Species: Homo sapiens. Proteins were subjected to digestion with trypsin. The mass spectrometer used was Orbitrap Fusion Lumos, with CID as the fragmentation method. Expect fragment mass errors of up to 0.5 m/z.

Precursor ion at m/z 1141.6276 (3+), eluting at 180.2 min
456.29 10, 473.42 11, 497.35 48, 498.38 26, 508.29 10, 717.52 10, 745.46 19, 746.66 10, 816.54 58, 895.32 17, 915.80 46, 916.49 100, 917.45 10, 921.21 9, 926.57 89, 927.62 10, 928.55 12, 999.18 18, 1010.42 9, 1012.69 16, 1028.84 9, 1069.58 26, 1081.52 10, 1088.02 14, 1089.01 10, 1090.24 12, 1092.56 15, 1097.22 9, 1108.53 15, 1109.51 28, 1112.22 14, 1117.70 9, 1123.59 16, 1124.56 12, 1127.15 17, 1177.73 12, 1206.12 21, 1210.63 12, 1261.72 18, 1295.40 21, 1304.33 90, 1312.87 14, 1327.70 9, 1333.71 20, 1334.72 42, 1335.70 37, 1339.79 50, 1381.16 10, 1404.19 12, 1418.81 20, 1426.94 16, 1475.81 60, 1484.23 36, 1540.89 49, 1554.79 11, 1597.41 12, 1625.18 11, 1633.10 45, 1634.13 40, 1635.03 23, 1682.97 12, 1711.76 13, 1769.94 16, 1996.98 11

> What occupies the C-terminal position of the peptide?
Lysine [K].

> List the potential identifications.
(+229.16)-ILC(+57.02)EAPVESVVQVSGTVISRPAGQENPK(+229.16)
How sure: almost certain
Could also be: none close

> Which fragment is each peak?
1304.33 (y23²⁺); 1475.81 (b26²⁺); 816.54 (b5); 1339.79 (y24²⁺); 1540.89 (y27²⁺); 1484.23 (y26²⁺); 1069.58 (y8); 1206.12 (y21²⁺); 1295.40 (y23-H2O²⁺); 1418.81 (b25²⁺); 745.46 (b4); 1261.72 (b22²⁺); 999.18 (y17²⁺); 1012.69 (b7); 1769.94 (y15); 1426.94 (b11); 1123.59 (b8-H2O); 1312.87 (y10); 1124.56 (b8-H2O 13C); 1682.97 (y14); 1177.73 (b20²⁺); 1210.63 (b9-H2O); 1404.19 (y25²⁺); 1996.98 (y17); 473.42 (y2); 1554.79 (b12); 717.52 (a4); 456.29 (b2 or y2-NH3); 1327.70 (b10)

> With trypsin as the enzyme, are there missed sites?
None.

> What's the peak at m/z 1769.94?
The identity of the m/z 1769.94 peak is y15: the last 15 residues (SGTVISRPAGQENPK), charge 1+.